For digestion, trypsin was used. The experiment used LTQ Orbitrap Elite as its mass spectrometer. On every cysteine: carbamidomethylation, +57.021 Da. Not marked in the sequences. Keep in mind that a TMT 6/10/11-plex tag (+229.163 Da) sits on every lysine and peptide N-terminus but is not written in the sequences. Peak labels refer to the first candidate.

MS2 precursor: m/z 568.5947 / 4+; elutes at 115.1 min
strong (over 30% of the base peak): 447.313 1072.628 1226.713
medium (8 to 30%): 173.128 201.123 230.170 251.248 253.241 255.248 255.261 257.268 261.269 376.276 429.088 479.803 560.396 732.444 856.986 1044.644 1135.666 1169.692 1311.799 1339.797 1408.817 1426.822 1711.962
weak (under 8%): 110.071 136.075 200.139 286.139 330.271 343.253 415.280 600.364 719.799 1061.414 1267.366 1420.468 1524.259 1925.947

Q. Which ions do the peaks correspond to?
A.
m/z 376.28: y1
m/z 447.31: y2
m/z 560.40: y3
m/z 732.44: y5
m/z 600.36: y10(2+)
m/z 343.25: b1
m/z 415.28: b3(2+)
m/z 479.80: b4(2+)
m/z 1169.69: b6
m/z 1226.71: b7
m/z 1339.80: b8
m/z 1426.82: b9
m/z 1711.96: b12
m/z 1408.82: b9-H2O
m/z 1311.80: a8
m/z 173.13: int(IS-CO)
m/z 201.12: int(IS)
m/z 286.14: int(IGD)
m/z 230.17: intact tag

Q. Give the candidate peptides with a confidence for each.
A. IKEENPGISIGDIAK, 0.99

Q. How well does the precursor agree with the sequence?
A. The calculated m/z equals 568.5936; accordingly, the error equals +1.9 ppm.

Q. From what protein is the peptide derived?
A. High mobility group protein B2 (A0A3Q2DWK4), residues 113 to 127.

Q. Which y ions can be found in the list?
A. y1, y2, y3, y5 and y10.

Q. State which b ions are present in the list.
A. b1, b3, b4, b6, b7, b8, b9 and b12.